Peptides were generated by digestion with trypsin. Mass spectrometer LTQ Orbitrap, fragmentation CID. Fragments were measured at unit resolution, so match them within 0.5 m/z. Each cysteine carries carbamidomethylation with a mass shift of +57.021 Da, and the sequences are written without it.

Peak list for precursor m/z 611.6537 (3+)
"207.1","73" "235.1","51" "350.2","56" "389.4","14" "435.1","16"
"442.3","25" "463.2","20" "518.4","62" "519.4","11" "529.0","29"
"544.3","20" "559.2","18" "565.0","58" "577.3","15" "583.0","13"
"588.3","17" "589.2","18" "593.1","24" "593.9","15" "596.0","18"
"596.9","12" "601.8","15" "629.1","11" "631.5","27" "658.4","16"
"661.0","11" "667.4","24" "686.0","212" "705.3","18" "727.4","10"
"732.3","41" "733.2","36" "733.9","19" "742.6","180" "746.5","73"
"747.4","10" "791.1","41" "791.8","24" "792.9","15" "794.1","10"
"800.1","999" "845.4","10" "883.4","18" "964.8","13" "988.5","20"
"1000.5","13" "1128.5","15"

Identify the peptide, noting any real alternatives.
SFDINKPGEVDIETLR
Estimated probability: 0.99

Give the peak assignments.
| m/z | ion |
|---|---|
| 800.1 | y14++ |
| 686.0 | y12++ |
| 742.6 | y13++ |
| 207.1 | a2 |
| 746.5 | y6 |
| 518.4 | y4 |
| 565.0 | y10++ |
| 350.2 | b3 |
| 235.1 | b2 |
| 791.1 | y14-H2O++ |
| 631.5 | y5 |
| 463.2 | b4 |
| 988.5 | b9 |
| 519.4 | y4 isotope |
| 747.4 | y6 isotope |

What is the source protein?
protein-synthesizing GTPase (Tb11.01.4830, Q382L1), residues 267 to 282.

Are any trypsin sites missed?
None present.

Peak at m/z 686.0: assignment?
At m/z 686.0 the ion is y12++, which denotes the last 12 residues (NKPGEVDIETLR), charge 2+.